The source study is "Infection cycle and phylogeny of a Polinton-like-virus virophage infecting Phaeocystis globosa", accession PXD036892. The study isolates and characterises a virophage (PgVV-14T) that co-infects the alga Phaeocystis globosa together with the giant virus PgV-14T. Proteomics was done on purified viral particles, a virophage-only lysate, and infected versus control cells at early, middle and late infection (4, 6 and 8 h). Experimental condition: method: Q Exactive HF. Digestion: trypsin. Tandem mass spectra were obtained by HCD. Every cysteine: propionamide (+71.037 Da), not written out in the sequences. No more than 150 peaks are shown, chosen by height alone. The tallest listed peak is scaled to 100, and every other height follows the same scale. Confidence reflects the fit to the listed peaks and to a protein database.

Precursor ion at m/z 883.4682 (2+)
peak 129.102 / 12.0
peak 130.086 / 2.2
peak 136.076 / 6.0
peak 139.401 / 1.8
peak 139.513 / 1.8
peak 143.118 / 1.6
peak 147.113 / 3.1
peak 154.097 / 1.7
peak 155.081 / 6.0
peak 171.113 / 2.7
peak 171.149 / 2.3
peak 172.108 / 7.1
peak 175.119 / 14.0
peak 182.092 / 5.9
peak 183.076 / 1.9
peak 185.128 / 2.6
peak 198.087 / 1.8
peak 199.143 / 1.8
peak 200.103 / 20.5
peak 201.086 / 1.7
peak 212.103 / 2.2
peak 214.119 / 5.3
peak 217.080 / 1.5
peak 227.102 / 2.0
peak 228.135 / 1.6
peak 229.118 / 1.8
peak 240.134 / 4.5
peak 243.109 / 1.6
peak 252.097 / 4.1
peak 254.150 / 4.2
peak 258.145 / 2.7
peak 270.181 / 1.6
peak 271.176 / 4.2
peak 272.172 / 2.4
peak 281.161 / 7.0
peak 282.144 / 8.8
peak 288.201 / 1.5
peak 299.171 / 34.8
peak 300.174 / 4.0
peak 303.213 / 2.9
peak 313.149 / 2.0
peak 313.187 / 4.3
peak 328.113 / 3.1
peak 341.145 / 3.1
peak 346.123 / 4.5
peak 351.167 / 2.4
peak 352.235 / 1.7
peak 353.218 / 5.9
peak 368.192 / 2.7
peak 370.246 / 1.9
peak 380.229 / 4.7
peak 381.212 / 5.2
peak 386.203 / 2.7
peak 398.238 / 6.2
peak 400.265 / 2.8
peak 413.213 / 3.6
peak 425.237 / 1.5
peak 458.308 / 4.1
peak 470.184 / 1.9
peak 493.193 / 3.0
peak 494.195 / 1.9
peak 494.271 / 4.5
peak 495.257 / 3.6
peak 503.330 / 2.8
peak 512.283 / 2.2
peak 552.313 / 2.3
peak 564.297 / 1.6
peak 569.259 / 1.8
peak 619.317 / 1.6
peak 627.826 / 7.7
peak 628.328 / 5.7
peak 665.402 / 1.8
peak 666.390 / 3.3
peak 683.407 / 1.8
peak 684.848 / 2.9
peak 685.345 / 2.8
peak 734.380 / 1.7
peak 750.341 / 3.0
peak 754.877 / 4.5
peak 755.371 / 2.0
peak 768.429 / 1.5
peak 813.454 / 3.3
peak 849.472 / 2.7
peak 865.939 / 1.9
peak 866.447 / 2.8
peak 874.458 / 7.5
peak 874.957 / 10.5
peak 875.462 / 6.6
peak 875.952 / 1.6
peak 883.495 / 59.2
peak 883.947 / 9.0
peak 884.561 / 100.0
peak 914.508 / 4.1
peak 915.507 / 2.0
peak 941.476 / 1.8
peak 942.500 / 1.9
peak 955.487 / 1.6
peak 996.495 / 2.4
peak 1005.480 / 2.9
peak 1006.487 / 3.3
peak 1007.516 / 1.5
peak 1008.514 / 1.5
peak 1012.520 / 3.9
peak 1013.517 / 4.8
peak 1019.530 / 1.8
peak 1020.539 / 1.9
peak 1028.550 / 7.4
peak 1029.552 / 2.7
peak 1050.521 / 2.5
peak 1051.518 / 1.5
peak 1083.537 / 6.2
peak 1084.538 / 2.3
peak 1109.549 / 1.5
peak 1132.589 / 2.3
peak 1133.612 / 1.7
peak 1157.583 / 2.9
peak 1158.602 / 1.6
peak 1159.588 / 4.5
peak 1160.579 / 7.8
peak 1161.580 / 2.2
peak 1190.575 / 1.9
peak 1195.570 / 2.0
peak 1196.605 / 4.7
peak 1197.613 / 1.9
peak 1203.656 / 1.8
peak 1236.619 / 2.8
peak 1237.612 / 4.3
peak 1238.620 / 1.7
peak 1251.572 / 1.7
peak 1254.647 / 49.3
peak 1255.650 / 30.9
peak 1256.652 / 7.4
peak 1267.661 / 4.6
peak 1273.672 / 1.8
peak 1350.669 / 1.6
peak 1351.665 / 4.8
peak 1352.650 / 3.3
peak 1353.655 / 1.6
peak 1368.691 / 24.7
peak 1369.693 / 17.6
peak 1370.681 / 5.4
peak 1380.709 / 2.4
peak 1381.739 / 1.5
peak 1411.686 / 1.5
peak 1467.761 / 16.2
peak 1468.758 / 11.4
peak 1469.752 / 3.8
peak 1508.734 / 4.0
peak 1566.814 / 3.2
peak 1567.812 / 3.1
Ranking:
1. QAVVNPENTFYSIKR (confident, 99%)
Modified residues: none; Formula: C79H124N22O24; Calculated mass: 1764.9159 Da; Backbone bonds with an ion: 12 of 14; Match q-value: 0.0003; Measured neutral mass: 1764.922 Da
Identified fragments:
175.12	y1
303.21	y2
503.33	y4
666.39	y5
813.45	y6
914.51	y7
1028.55	y8
1157.58	y9
1254.65	y10
627.83	y10++
1368.69	y11
684.85	y11++
1467.76	y12
734.38	y12++
1566.81	y13
200.10	b2
299.17	b3
398.24	b4
512.28	b5
1237.61	y10-NH3
619.32	y10-NH3++
1350.67	y11-H2O
1351.67	y11-NH3
182.09	b2-H2O
183.08	b2-NH3
281.16	b3-H2O
282.14	b3-NH3
380.23	b4-H2O
381.21	b4-NH3
494.27	b5-H2O
495.26	b5-NH3
172.11	a2
271.18	a3
370.25	a4
874.46	parent-H2O++
874.96	parent-NH3++
143.12	int AV-CO
171.11	int AV
171.15	int VV-CO
199.14	int VV
212.10	int NP
214.12	int VN
227.10	int PE
270.18	int AVV
313.19	int VVN
341.15	int NPE
136.08	imm. Y
300.17	b3 M+1
628.33	y10++ M+1
685.35	y11++ M+1
875.46	parent-NH3++ M+1
915.51	y7 M+1
1029.55	y8 M+1
1238.62	y10-NH3 M+1
1255.65	y10 M+1
1256.65	y10 M+2
1369.69	y11 M+1
1468.76	y12 M+1
1469.75	y12 M+2
1567.81	y13 M+1